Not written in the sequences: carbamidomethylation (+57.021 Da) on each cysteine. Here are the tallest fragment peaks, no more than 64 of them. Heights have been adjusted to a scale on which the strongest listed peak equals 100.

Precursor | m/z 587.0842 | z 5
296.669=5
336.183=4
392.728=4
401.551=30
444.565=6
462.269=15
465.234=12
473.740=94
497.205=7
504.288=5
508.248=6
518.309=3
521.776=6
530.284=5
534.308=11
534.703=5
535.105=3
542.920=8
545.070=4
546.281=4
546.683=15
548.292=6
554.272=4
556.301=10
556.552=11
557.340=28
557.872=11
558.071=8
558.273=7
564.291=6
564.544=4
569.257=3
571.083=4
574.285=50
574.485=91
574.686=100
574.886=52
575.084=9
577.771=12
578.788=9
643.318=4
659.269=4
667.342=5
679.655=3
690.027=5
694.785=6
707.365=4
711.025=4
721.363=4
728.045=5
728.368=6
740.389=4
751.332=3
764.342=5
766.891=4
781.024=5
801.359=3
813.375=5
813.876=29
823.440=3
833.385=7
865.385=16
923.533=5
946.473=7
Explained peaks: y4++ = 296.669, y5 +D = 707.365, y10++ = 659.269, y11++ +A = 694.785, y12++ +L = 751.332, y14++ +EV = 865.385, b6++ = 336.183, b7++ +I = 392.728, b10+++ +RFD = 401.551, b11+++ +E = 444.565, y14-CH4SO++ = 833.385, prec-CH4SO^5 = 574.285, prec-CH4SO^5 iso1 = 574.485, prec-CH4SO^5 iso2 = 574.686, prec-CH4SO^5 iso3 = 574.886
Proposed sequence: TRAARDIRFDEVLASSCM[+15.9949]EDRNRF
Probability: 0.90
Mods: oxidation on M18
Elemental formula: C120H195N41O41S2
Monoisotopic mass: 2930.3876 Da
Cleavages seen: 9 of 23
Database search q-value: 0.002
Species: Chlamydomonas reinhardtii
Residues the ladder does not order: T1-D6, R8-D10, S15-E19, R21-F24

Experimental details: The origin of the sample is Chlamydomonas reinhardtii. Conditions of this sample: run type: fraction series; strain: UTEX 90; material: whole-cell native extract; treatment: DSSO crosslinking (0.5 mM, 1 hour); extract: size exclusion chromatography fraction of native extract; fraction: SEC fraction 16. Cleavage enzyme: chymotrypsin. Acquisition details: instrument Orbitrap Fusion Lumos, fragmentation CID.